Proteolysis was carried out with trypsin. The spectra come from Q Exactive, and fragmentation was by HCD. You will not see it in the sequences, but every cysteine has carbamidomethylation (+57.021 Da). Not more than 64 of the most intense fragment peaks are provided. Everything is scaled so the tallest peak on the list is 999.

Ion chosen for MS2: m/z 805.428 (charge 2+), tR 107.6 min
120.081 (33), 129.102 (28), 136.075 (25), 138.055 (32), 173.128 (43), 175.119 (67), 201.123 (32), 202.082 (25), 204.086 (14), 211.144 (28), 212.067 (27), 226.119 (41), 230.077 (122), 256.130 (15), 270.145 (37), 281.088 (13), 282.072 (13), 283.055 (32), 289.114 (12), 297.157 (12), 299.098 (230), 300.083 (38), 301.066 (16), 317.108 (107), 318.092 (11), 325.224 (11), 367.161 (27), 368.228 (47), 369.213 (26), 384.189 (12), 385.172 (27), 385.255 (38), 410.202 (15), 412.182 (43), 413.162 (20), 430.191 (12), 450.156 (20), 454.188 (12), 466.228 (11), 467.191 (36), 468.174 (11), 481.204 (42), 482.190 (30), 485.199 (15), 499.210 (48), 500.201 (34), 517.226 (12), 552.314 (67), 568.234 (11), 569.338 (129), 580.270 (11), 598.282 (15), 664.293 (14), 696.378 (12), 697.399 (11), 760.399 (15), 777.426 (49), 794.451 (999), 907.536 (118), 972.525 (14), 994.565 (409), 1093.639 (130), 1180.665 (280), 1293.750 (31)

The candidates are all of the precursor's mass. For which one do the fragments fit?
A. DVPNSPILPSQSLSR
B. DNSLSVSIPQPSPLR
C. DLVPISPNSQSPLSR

B. b and y ions matched in the spectrum: 1 for A, 14 for B and 1 for C.

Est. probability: 99%
Explained peaks:
  794.451 y7
  994.565 y9
  1180.665 y11
  299.098 b3-H2O
  1093.639 y10
  569.338 y5
  230.077 b2
  907.536 y8
  317.108 b3
  552.314 y5-NH3
  175.119 y1
  777.426 y7-NH3
  499.210 b5-H2O
  368.228 y3-NH3
  412.182 b4-H2O
  173.128 int. SL-CO
  226.119 int. PQ
  385.255 y3
  300.083 b3-NH3
  500.201 b5-NH3
  201.123 int. SL
  1293.750 y12
  211.144 int. IP
  212.067 b2-H2O
  202.082 a2
  413.162 b4-NH3
  598.282 b6-H2O
  410.202 int. PQPS
  517.226 b5
  430.191 b4
  289.114 a3
  697.399 y6